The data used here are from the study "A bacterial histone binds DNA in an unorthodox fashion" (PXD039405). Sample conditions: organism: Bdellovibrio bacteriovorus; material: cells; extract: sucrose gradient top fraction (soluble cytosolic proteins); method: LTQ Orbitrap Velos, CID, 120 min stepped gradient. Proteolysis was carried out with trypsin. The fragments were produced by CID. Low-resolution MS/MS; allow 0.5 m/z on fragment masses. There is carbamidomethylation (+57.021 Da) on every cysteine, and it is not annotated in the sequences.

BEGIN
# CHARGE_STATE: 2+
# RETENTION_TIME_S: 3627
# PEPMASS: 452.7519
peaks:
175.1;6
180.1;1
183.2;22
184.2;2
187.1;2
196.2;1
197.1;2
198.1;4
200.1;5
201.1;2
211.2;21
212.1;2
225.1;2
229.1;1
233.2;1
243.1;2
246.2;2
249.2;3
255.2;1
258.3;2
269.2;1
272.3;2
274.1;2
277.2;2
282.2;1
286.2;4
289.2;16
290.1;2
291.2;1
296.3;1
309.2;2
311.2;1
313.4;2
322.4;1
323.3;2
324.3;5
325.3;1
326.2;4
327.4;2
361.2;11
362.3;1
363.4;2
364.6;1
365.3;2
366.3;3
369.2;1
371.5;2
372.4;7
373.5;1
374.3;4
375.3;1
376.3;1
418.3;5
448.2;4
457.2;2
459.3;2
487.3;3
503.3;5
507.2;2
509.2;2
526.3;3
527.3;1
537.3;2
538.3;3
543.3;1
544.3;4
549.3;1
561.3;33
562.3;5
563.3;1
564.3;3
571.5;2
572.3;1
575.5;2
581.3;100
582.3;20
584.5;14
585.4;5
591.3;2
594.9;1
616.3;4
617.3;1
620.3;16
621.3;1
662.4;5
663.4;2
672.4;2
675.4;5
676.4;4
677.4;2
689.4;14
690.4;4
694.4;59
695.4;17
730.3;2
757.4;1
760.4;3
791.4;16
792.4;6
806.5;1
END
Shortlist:
* LPIYENR [80%]
* LPLYENR [10%]
I/L variants: identical fragment masses.
Observed mass: 903.489 Da
Fragment assignments, assuming the first:
y1: 175.1
a2: 183.2
b2: 211.2
y2: 289.2
b3: 324.3
y3: 418.3
a4: 459.3
b4: 487.3
y4-NH3: 564.3
y4: 581.3
y4 isotope: 582.3
b5: 616.3
b5 isotope: 617.3
y5: 694.4
y5 isotope: 695.4
y6: 791.4
y6 isotope: 792.4